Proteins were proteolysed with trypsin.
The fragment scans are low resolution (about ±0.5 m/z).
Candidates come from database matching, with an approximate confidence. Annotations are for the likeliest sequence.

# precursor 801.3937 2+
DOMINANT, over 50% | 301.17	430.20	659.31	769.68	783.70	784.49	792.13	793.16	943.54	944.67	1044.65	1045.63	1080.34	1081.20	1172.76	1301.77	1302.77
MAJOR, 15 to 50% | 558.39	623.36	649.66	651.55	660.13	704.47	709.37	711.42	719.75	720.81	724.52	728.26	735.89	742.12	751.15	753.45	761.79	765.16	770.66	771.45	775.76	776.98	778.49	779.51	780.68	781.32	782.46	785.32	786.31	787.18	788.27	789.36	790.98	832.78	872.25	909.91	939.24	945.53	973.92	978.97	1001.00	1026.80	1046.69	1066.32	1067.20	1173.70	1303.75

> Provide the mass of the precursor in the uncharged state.
The m/z less the proton mass (1.00728), all multiplied by 2, is 1600.773 Da.

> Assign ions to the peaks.
301.17  b2
430.20  b3
558.39  b4
651.55  y11^2+
659.31  b5
660.13  b5 M+1
792.13  parent-H2O^2+
943.54  y8
1044.65  y9
1172.76  y10
1173.70  y10 M+1
1301.77  y11
1302.77  y11 M+1

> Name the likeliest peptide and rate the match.
* YHEKTPEQELAEK (99%)

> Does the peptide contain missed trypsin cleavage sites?
It contains 1, located after K4.